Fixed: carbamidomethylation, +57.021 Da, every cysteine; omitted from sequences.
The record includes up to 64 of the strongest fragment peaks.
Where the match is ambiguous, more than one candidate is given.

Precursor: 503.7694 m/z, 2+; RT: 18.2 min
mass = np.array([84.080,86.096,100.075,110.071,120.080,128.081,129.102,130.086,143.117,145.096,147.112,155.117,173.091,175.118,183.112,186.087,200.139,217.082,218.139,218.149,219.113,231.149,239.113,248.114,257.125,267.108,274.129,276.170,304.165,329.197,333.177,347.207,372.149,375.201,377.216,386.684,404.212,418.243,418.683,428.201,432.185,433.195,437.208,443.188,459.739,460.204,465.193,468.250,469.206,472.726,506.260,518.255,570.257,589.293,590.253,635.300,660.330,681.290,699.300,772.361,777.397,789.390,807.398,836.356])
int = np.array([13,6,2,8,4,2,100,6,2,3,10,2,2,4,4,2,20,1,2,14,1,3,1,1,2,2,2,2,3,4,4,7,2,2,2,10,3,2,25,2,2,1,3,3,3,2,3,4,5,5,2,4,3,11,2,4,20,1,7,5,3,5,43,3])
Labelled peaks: [(147.11, "y1"), (218.15, "y2"), (333.18, "y3"), (404.21, "y4"), (518.26, "y5"), (589.29, "y6"), (660.33, "y7"), (807.40, "y8"), (468.25, "y9^2"), (200.14, "b2"), (347.21, "b3"), (418.24, "b4"), (789.39, "b8"), (129.10, "y1-H2O"), (130.09, "y1-NH3"), (459.74, "y9-NH3^2"), (183.11, "b2-NH3"), (329.20, "b3-H2O"), (772.36, "b8-NH3"), (386.68, "b8-NH3^2"), (186.09, "int AN"), (219.11, "int FA"), (257.13, "int AAN"), (276.17, "int KF"), (372.15, "int ANAD"), (84.08, "immonium K-NH3"), (120.08, "immonium F")]
Possible peptides:
- AKFAANADAK [almost certain]
Modifications: none; Theoretical neutral mass: 1005.5243 Da; Precursor error: -0.1 ppm; Bonds covered: 9 of 9; Measured neutral mass: 1005.524 Da

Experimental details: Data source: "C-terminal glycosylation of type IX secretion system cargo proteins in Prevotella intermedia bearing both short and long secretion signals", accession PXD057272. Source organism: Prevotella intermedia ATCC 25611 = DSM 20706. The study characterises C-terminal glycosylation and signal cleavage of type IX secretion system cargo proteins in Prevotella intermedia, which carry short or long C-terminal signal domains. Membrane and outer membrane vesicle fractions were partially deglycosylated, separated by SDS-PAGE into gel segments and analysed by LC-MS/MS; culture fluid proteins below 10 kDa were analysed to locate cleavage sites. Conditions of this sample: strain: ATCC 25611; medium: brain-heart infusion and tryptic soy broth with hemin, vitamin K and cysteine; time: 24 h growth. Protein cleavage by trypsin. The data come from Orbitrap Fusion Lumos.